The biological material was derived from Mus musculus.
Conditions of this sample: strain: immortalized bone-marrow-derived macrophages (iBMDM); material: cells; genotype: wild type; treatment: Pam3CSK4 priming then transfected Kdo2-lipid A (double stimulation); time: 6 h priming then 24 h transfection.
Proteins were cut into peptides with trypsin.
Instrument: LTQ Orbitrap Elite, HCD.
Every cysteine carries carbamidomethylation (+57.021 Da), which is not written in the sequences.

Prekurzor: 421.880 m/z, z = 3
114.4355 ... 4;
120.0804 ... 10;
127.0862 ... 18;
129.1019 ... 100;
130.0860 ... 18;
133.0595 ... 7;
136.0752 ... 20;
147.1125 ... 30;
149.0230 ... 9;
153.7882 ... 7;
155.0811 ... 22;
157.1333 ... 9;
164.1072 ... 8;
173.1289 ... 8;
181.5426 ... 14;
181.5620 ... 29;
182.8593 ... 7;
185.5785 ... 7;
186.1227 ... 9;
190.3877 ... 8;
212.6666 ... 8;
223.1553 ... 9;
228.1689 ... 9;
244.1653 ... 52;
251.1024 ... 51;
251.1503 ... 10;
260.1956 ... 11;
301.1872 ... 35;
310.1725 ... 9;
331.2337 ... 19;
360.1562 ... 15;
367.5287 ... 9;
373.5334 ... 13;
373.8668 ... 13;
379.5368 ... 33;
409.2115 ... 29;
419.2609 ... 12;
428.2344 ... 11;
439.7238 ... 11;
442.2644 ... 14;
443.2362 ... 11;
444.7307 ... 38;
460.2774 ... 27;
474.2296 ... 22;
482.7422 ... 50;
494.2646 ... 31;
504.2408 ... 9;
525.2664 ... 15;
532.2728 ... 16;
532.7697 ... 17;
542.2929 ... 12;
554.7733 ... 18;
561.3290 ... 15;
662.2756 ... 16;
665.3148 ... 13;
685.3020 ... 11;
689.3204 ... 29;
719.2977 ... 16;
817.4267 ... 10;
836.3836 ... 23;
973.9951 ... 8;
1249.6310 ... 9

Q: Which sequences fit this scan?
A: EAVKDCTEALK [confident, 99%]

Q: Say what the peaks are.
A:
y1-H2O	129.1019
y1-NH3	130.0860
y1	147.1125
y2	260.1956
y3	331.2337
y4-H2O	442.2644
y4	460.2774
y8-NH3++	474.2296
y8++	482.7422
b5-H2O	525.2664
y9++	532.2728
y9++ 13C	532.7697
y5	561.3290
b6-H2O	685.3020
y7	836.3836